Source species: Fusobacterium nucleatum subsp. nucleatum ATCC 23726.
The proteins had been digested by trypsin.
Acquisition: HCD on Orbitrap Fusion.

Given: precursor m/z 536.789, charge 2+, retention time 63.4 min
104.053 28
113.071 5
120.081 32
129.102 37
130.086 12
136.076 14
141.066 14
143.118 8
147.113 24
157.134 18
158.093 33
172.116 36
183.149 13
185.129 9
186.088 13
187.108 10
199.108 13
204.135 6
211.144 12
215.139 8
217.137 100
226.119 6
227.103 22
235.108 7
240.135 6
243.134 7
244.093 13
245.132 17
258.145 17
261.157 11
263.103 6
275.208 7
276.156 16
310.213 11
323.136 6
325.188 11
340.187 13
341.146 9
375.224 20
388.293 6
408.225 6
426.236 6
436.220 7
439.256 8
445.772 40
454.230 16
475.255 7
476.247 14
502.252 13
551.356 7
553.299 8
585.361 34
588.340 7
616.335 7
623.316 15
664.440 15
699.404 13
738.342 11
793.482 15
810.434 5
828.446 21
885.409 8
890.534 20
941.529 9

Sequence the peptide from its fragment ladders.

The precursor at m/z 536.789 with charge 2+ has a neutral mass of 1071.563 Da.

y ladder from the C-terminus, baseline water + proton = 19.018:
y1 147.113: +128.095 = K
y2 276.156: +129.043 = E
y3 375.224: +99.068 = V
y5 585.361: +210.137 = a gap that fits L/I + P (order open)
y6 699.404: +114.043 = N
y7 828.446: +129.042 = E
y8 941.529: +113.083 = L/I
From the final y ion to the whole peptide (MH+): 131.04 = M

Sequence with mass gaps: MLEN{210.137}VEK. L stands for leucine or isoleucine, which have the same mass.

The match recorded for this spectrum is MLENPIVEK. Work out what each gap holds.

The gap of 210.137 is PI, calculated 210.137.
The whole peptide comes to 1071.563 Da, against 1071.563 measured.

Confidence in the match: 99%
Identified fragments: 104.053: imm. M | 129.102: y(1)-H2O | 130.086: y(1)-NH3 | 147.113: y(1) | 217.137: a(2) | 245.132: b(2) | 258.145: y(2)-H2O | 276.156: y(2) | 310.213: internal-PIV | 323.136: internal-ENP-H2O | 325.188: internal-NPI | 341.146: internal-ENP | 375.224: y(3) | 439.256: internal-PIVE | 454.230: internal-LENP | 585.361: y(5) | 699.404: y(6) | 810.434: y(7)-H2O | 828.446: y(7) | 941.529: y(8)